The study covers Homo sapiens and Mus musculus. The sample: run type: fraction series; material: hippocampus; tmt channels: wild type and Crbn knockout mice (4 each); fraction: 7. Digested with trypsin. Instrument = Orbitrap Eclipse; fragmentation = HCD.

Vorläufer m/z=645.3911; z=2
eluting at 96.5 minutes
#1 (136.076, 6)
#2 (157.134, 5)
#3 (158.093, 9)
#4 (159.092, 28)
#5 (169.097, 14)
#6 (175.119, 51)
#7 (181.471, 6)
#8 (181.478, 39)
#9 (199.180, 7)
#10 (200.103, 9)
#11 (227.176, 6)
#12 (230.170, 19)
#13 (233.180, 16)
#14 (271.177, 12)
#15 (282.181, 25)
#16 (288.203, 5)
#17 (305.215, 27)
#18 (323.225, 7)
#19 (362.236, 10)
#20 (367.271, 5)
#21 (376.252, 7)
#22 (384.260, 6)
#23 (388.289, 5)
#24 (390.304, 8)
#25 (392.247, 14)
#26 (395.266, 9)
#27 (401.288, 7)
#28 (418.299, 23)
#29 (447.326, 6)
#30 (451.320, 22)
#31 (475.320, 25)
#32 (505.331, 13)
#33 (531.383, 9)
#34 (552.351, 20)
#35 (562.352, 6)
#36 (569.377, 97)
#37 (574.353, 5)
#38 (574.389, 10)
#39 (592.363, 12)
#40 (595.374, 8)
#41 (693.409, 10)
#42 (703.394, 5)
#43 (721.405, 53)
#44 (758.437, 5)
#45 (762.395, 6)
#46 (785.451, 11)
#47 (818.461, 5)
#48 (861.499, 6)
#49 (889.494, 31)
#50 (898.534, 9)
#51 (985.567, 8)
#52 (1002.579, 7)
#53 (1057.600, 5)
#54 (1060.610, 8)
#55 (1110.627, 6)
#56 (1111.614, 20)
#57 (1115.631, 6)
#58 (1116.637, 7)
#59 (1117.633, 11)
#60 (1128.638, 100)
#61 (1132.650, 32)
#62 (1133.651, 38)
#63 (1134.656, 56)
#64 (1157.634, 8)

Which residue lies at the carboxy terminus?
Arginine, R.

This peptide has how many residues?
Length: 9 residues.

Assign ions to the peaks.
y5 at 569.377 | b4 at 721.405 | y1 at 175.119 | b6 at 889.494 | cleaved tag at 305.215 | int. PAL at 282.181 | y5-NH3 at 552.351 | b1 at 392.247 | b2 at 505.331 | y2-NH3 at 271.177 | b3 at 592.363 | y7 at 785.451 | a4 at 693.409 | y8 at 898.534 | int. PALL at 395.266 | y1-NH3 at 158.093 | y3 at 401.288 | b7 at 1002.579 | y3-NH3 at 384.260 | a6 at 861.499 | b4-H2O at 703.394 | b3-H2O at 574.353 | y2 at 288.203 | b5 at 818.461

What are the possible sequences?
1) [TMTpro]-SISEPALLR [confident, 99%]

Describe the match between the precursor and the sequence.
From the calculated m/z, 645.3910, an error of +0.1 ppm follows.

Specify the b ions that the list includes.
b1, b2, b3, b4, b5, b6 and b7.

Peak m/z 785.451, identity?
mz=785.451; ion=y7; description=the last 7 residues (SEPALLR), charge 1+

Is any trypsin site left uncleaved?
It has none.